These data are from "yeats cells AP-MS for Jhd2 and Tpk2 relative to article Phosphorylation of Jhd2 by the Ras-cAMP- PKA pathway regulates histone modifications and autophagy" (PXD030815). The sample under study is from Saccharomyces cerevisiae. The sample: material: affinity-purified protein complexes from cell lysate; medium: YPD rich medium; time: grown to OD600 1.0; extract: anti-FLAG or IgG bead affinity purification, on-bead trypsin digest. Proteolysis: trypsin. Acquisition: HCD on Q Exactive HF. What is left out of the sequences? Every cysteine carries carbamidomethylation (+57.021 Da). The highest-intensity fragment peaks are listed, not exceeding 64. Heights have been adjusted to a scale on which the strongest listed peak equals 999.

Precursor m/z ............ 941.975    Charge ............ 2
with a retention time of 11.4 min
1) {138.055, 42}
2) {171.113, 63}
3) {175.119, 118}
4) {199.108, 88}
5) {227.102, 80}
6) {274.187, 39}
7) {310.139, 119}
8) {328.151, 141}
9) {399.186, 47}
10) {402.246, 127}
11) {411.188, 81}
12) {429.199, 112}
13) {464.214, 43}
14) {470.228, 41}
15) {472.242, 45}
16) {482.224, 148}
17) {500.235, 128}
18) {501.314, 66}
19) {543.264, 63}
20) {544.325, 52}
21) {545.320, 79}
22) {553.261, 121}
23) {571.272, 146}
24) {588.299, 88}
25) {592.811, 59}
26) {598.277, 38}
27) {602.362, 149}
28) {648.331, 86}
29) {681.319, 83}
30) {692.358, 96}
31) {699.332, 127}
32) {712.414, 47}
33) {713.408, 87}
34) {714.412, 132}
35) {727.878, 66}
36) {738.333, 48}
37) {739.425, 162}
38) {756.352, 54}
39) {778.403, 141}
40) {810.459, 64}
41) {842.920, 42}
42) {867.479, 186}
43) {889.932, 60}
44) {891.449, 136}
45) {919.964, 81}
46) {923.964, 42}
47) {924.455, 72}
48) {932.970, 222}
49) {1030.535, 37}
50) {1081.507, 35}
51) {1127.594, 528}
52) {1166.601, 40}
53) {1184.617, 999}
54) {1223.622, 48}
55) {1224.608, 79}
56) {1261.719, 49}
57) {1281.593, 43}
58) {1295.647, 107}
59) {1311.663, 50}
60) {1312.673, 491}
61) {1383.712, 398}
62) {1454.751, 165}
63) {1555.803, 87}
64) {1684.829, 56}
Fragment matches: 171.113 [a2], 175.119 [y1], 199.108 [b2], 227.102 [PE internal], 274.187 [y2], 310.139 [b3-H2O], 328.151 [b3], 399.186 [PETA internal], 402.246 [y3], 411.188 [b4-H2O], 429.199 [b4], 472.242 [a5], 482.224 [b5-H2O], 500.235 [b5], 501.314 [y4], 553.261 [b6-H2O], 571.272 [b6], 592.811 [y11 2+], 602.362 [y5], 648.331 [y12-NH3 2+], 681.319 [b7-H2O], 692.358 [y13 2+], 699.332 [b7], 727.878 [y14 2+], 739.425 [y6], 756.352 [b8], 778.403 [y15 2+], 810.459 [y7], 842.920 [y16 2+], 867.479 [y8], 891.449 [y17 2+], 932.970 [prec-H2O 2+], 1030.535 [y9], 1127.594 [y10], 1166.601 [y11-H2O], 1184.617 [y11], 1281.593 [b13], 1295.647 [y12-NH3], 1312.673 [y12], 1383.712 [y13], 1454.751 [y14], 1555.803 [y15], 1684.829 [y16]
Match: TPETAAQGPYGAHTVQVR
Match confidence: 99%
Mods: none
Formula: C81H127N25O27
Explained intensity: 83%
From protein: Putative mitochondrial carnitine O-acetyltransferase (YAT1, P80235)
Cleavage: one end was not made by the enzyme
Residues whose order the peaks leave open: none